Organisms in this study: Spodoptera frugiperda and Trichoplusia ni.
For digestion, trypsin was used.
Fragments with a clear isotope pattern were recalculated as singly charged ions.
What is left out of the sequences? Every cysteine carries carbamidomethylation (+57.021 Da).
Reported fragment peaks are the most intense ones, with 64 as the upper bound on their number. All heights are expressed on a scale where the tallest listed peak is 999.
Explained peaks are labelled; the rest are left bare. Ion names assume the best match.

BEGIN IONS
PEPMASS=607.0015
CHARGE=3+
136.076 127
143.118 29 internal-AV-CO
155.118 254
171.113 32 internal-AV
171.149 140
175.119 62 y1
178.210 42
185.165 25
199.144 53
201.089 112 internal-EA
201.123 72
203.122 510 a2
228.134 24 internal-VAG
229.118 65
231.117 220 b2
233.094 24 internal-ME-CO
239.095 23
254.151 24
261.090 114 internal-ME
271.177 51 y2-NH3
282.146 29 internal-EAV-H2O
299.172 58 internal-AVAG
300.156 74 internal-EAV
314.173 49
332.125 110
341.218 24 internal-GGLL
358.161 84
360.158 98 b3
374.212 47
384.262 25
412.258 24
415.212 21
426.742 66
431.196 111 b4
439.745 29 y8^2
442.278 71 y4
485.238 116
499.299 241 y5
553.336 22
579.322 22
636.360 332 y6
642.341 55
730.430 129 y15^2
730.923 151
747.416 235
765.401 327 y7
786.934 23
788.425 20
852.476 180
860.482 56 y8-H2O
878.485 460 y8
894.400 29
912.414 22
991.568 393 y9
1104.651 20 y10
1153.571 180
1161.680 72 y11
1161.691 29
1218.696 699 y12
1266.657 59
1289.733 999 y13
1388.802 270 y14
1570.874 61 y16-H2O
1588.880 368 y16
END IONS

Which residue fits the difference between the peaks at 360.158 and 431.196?
A residue mass of 71.037, that of alanine (A), matches the observed gap of 71.038.

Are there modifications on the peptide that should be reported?
No, none.

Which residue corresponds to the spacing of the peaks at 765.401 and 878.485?
They sit 113.084 apart, and that matches leucine or isoleucine (L/I) (residue mass 113.084).

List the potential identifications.
1) VMEAVAGGLLLEHGPGLR	0.99

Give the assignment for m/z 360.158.
The signal at m/z 360.158 corresponds to b3, namely the first 3 residues (VME), charge 1+.

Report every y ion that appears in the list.
y1, y4, y5, y6, y7, y8, y9, y10, y11, y12, y13, y14, y15 and y16.